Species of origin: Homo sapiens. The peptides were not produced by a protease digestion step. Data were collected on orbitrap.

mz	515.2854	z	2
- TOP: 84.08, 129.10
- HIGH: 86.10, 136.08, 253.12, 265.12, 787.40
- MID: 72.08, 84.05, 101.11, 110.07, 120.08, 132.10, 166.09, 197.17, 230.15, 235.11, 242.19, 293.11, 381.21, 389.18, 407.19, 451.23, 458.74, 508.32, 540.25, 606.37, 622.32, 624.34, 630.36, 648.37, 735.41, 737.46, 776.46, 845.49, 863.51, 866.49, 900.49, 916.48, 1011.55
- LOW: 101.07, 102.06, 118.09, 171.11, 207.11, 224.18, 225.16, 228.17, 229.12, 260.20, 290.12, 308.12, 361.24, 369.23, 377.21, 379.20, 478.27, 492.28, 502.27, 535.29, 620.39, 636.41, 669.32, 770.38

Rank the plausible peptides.
YETKFTKI
Match probability: 99%
Other candidates: -

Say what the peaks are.
immonium E-H2O: 84.05
immonium K-NH3: 84.08
immonium L/I: 86.10
immonium K: 101.11
immonium E: 102.06
immonium F: 120.08
y1: 132.10
immonium Y: 136.08
y2-H2O: 242.19
b4-NH3 2+: 253.12
y2: 260.20
a2: 265.12
b2: 293.11
y3: 361.24
y6 2+: 369.23
TKFT internal: 478.27
y4: 508.32
y5: 636.41
b5: 669.32
y6: 737.46
b6: 770.38
y7: 866.49